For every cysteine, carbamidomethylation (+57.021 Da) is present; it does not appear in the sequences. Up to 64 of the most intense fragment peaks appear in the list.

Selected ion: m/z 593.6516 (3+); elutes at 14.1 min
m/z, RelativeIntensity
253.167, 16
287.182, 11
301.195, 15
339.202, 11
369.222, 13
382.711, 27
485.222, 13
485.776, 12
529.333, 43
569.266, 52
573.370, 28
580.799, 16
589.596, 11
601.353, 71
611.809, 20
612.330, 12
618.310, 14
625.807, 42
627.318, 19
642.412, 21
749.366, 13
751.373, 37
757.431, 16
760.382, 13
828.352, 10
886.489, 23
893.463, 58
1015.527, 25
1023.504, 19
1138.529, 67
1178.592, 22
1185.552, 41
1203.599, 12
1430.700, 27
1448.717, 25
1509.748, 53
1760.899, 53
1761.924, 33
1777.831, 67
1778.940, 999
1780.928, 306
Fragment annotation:
  253.17 b_2-NH3
  382.71 b_6 2+
  529.33 y_5
  569.27 b_9 2+
  580.80 y_10-H2O 2+
  601.35 b_5
  625.81 b_10 2+
  642.41 y_6
  751.37 b_13-H2O 2+
  757.43 y_7
  760.38 b_13 2+
  886.49 y_8
  893.46 b_7
  1015.53 y_9
  1178.59 y_10
  1430.70 b_12-H2O
  1448.72 b_12
  1509.75 y_13
  1778.94 prec
First choice: IRPPHYEEDIPTAIK (0.99)
Mods: none
Monoisotopic mass: 1777.9363 Da
Precursor mass error: -1.9 ppm
Explained intensity: 66%
Cleavages seen: 9 of 14
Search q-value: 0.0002
From protein: Laccase domain-containing protein (Amuc_1498, B2UL47)
Protein positions: 158-172
Protein's organism: Akkermansia muciniphila
Neutral mass: 1777.933 Da
Specificity: one end was not made by the enzyme
Residues the ladder does not order: I1-R2, P3-H5, P11-T12, I14-K15

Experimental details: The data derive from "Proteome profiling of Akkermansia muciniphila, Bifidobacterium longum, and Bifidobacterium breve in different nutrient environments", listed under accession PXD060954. Source species: Akkermansia muciniphila ATCC BAA-835. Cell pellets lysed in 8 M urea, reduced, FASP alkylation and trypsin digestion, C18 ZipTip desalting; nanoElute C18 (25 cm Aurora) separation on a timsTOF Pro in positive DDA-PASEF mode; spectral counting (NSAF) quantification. Proteolytic enzyme: trypsin. Instrument = timsTOF Pro.